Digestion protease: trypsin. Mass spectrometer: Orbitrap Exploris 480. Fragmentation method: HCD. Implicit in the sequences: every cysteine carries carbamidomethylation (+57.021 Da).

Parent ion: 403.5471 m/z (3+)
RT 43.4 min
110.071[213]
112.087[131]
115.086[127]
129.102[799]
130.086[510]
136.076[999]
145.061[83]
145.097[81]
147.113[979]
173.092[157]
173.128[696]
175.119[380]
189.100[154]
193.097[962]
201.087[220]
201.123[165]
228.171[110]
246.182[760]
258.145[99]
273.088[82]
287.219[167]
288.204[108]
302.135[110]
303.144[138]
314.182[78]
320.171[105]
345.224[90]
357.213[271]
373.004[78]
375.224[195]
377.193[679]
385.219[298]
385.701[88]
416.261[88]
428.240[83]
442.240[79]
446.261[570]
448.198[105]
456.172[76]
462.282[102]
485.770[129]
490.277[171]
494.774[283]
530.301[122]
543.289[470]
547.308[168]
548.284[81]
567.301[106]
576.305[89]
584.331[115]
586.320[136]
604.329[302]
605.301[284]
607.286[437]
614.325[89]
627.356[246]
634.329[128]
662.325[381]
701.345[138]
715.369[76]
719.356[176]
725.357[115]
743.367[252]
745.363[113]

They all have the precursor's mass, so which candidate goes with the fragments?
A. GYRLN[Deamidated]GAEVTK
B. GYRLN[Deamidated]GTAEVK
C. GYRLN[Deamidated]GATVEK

GYRLN[Deamidated]GTAEVK, choice B. Totals of matched b and y ions: 11 for A, 14 for B and 12 for C.

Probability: 0.99
Identified fragments: {"147.11": "y1 +K", "246.18": "y2 +V", "375.22": "y3 +E", "446.26": "y4 +A", "547.31": "y5 +T", "604.33": "y6 +G", "719.36": "y7 +N[Deamidated]", "494.77": "y9(2+) +RL", "576.31": "y10(2+) +Y", "377.19": "b3 +GYR", "189.10": "b3(2+)", "490.28": "b4 +L", "605.30": "b5 +N[Deamidated]", "662.33": "b6 +G", "129.10": "y1-18", "130.09": "y1-17", "228.17": "y2-18", "357.21": "y3-18", "586.32": "y6-18", "701.35": "y7-18", "485.77": "y9-18(2+)", "567.30": "y10-18(2+)", "745.36": "b7-18", "193.10": "a2", "462.28": "a4", "634.33": "a6", "145.10": "int(TA-28)", "173.09": "int(TA)", "201.09": "int(AE)", "302.14": "int(TAE)", "320.17": "int(YR)", "385.22": "int(RLN[Deamidated])", "442.24": "int(RLN[Deamidated]G)", "548.28": "int(YRLN[Deamidated])", "112.09": "R-17 immonium", "136.08": "Y immonium"}